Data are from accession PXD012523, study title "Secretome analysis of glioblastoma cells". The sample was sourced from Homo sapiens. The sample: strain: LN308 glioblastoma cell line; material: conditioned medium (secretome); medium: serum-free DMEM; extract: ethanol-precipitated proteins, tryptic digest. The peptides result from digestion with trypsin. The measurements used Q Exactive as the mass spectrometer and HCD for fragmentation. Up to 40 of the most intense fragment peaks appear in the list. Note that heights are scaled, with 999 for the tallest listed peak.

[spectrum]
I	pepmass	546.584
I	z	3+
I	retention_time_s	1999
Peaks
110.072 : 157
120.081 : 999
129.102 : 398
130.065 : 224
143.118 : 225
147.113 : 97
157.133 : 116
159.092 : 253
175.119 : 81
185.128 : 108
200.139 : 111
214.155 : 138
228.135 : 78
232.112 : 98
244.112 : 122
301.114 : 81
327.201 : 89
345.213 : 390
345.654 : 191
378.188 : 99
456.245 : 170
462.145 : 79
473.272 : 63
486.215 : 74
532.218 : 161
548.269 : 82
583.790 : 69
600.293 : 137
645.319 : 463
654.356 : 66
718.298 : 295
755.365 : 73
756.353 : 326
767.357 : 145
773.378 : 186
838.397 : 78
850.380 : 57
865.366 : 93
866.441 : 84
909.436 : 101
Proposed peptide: KQC(cam)DWFQGDQPTK
Confidence: very strong
Modified residues: carbamidomethylation on C3 | Chemical formula: C71H104N20O23S | Cleavages seen: 7 of 12 | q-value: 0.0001 | Organism: Homo sapiens | Residues whose order the peaks leave open: K1-D4, G8-D9, P11-T12
Fragment ions: 147.113 = y1+; 345.213 = y3+; 473.272 = y4+; 645.319 = y6+; 773.378 = y7+; 532.218 = b4+; 718.298 = b5+; 865.366 = b6+; 129.102 = y1-H2O+; 327.201 = y3-H2O+; 456.245 = y4-NH3+; 228.135 = y4-H2O++; 755.365 = y7-H2O+; 756.353 = y7-NH3+; 378.188 = y7-H2O++; 120.081 = b2-H2O++; 301.114 = int. QGD; 462.145 = int. C(cam)DW; 159.092 = imm(W)